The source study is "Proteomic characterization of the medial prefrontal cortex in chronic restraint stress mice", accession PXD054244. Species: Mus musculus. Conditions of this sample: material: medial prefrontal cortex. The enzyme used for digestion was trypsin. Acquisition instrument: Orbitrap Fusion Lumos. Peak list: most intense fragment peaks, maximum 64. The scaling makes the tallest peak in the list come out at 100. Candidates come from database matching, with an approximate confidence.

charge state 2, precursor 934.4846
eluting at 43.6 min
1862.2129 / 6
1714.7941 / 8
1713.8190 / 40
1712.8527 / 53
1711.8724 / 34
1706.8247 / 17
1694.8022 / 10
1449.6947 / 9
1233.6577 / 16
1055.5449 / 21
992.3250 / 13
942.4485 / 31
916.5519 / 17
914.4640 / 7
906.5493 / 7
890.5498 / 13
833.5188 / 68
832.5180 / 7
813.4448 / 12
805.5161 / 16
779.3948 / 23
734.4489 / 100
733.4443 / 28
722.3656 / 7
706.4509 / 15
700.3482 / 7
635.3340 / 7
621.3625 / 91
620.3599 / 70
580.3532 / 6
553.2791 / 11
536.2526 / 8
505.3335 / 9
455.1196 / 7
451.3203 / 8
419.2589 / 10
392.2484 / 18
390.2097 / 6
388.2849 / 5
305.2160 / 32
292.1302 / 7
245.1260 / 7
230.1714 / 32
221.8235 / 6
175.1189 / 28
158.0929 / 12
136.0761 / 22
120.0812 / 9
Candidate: [TMTpro]-NSESGYILFYQSR
Probability: 99%
Next best: none
Mods: a TMTpro tag on the N-terminus
Calculated monoisotopic mass: 1866.9437 Da
Mass error: +5.9 ppm
Share of listed intensity explained: 25%
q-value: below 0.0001
Neutral mass: 1866.955 Da
Residues the ladder does not order: S2-E3, Q11-S12
Assigned peaks:
* 305.2160 = tag ion
* 942.4485 = b6
* 175.1189 = y1
* 779.3948 = b5
* 136.0761 = imm Y
* 1055.5449 = b7
* 158.0929 = y1-NH3
* 553.2791 = y4
* 419.2589 = b1
* 1449.6947 = y12
* 120.0812 = imm F
* 536.2526 = y4-NH3
* 700.3482 = y5
* 245.1260 = y2-NH3
* 635.3340 = b3
* 722.3656 = b4
* 390.2097 = y3